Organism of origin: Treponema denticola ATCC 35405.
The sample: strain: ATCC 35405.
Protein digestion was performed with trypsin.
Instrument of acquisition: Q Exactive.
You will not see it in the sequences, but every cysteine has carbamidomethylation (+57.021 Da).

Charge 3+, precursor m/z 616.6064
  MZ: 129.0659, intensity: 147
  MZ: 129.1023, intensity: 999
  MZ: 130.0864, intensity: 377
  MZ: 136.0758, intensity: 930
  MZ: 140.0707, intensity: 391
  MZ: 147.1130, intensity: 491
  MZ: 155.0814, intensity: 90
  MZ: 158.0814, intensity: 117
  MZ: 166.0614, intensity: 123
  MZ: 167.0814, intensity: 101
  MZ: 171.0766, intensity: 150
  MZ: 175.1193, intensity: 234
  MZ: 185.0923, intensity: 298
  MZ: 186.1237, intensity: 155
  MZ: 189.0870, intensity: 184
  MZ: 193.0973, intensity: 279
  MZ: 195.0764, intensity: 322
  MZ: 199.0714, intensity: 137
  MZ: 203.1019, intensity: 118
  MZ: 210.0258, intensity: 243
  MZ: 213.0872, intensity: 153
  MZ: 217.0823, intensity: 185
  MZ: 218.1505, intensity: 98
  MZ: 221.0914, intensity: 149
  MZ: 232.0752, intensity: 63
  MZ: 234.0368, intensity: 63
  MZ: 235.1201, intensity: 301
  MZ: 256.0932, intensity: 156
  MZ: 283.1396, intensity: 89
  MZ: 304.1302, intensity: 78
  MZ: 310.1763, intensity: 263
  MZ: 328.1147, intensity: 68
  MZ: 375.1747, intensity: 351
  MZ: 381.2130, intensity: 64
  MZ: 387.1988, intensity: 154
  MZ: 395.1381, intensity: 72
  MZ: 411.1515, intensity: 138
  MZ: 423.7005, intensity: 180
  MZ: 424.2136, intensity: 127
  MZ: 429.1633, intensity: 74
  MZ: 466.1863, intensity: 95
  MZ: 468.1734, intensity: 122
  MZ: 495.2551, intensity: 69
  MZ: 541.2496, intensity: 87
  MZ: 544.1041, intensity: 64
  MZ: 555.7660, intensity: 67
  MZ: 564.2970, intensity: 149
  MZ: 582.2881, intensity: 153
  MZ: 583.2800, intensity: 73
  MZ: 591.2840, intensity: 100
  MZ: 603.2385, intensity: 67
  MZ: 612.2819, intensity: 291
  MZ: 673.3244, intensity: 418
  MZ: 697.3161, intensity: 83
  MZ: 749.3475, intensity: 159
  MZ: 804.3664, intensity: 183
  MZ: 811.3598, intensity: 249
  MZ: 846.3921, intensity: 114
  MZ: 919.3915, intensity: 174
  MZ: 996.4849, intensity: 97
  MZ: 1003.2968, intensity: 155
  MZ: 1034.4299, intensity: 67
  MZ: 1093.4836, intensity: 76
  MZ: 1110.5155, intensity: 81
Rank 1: ETDTGYANGKNDSANYK
Conf.: confident, 99%
Modifications: none
Chemical formula: C76H114N22O32
Monoisotopic mass: 1846.7969 Da
Precursor mass error: +0.2 ppm
Cleavages seen: 10 of 16
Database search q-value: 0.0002
Source protein: Peptide methionine sulfoxide reductase MsrA (msrA, Q73PT7)
Position in protein: 27-43
Observed mass: 1846.797 Da
Identified fragments:
  MZ: 129.0659, intensity: 147, ion: ?
  MZ: 129.1023, intensity: 999, ion: y1-H2O
  MZ: 130.0864, intensity: 377, ion: y1-NH3
  MZ: 136.0758, intensity: 930, ion: Imm-Y
  MZ: 140.0707, intensity: 391, ion: ?
  MZ: 147.1130, intensity: 491, ion: y1
  MZ: 155.0814, intensity: 90, ion: ?
  MZ: 158.0814, intensity: 117, ion: ?
  MZ: 166.0614, intensity: 123, ion: ?
  MZ: 167.0814, intensity: 101, ion: ?
  MZ: 171.0766, intensity: 150, ion: ?
  MZ: 175.1193, intensity: 234, ion: ?
  MZ: 185.0923, intensity: 298, ion: ?
  MZ: 186.1237, intensity: 155, ion: ?
  MZ: 189.0870, intensity: 184, ion: ?
  MZ: 193.0973, intensity: 279, ion: ?
  MZ: 195.0764, intensity: 322, ion: ?
  MZ: 199.0714, intensity: 137, ion: ?
  MZ: 203.1019, intensity: 118, ion: a2
  MZ: 210.0258, intensity: 243, ion: ?
  MZ: 213.0872, intensity: 153, ion: b2-H2O
  MZ: 217.0823, intensity: 185, ion: ?
  MZ: 218.1505, intensity: 98, ion: ?
  MZ: 221.0914, intensity: 149, ion: ?
  MZ: 232.0752, intensity: 63, ion: ?
  MZ: 234.0368, intensity: 63, ion: ?
  MZ: 235.1201, intensity: 301, ion: ?
  MZ: 256.0932, intensity: 156, ion: ?
  MZ: 283.1396, intensity: 89, ion: y5-NH3 2+
  MZ: 304.1302, intensity: 78, ion: ?
  MZ: 310.1763, intensity: 263, ion: y2
  MZ: 328.1147, intensity: 68, ion: b3-H2O
  MZ: 375.1747, intensity: 351, ion: ?
  MZ: 381.2130, intensity: 64, ion: ?
  MZ: 387.1988, intensity: 154, ion: ?
  MZ: 395.1381, intensity: 72, ion: ?
  MZ: 411.1515, intensity: 138, ion: ?
  MZ: 423.7005, intensity: 180, ion: ?
  MZ: 424.2136, intensity: 127, ion: y3
  MZ: 429.1633, intensity: 74, ion: b4-H2O
  MZ: 466.1863, intensity: 95, ion: ?
  MZ: 468.1734, intensity: 122, ion: ?
  MZ: 495.2551, intensity: 69, ion: y4
  MZ: 541.2496, intensity: 87, ion: ?
  MZ: 544.1041, intensity: 64, ion: ?
  MZ: 555.7660, intensity: 67, ion: y10 2+
  MZ: 564.2970, intensity: 149, ion: ?
  MZ: 582.2881, intensity: 153, ion: y5
  MZ: 583.2800, intensity: 73, ion: ?
  MZ: 591.2840, intensity: 100, ion: y11 2+
  MZ: 603.2385, intensity: 67, ion: ?
  MZ: 612.2819, intensity: 291, ion: ?
  MZ: 673.3244, intensity: 418, ion: ?
  MZ: 697.3161, intensity: 83, ion: y6
  MZ: 749.3475, intensity: 159, ion: ?
  MZ: 804.3664, intensity: 183, ion: ?
  MZ: 811.3598, intensity: 249, ion: y7
  MZ: 846.3921, intensity: 114, ion: ?
  MZ: 919.3915, intensity: 174, ion: ?
  MZ: 996.4849, intensity: 97, ion: y9
  MZ: 1003.2968, intensity: 155, ion: ?
  MZ: 1034.4299, intensity: 67, ion: ?
  MZ: 1093.4836, intensity: 76, ion: y10-NH3
  MZ: 1110.5155, intensity: 81, ion: y10
Further peaks fit a co-eluting peptide: AGADDMGTQPDR, 2+, precursor 617.26. Ions: b2 129.0659, y1 175.1193, y3 387.1988, y6 673.3244, y7 804.3664, y8 919.3915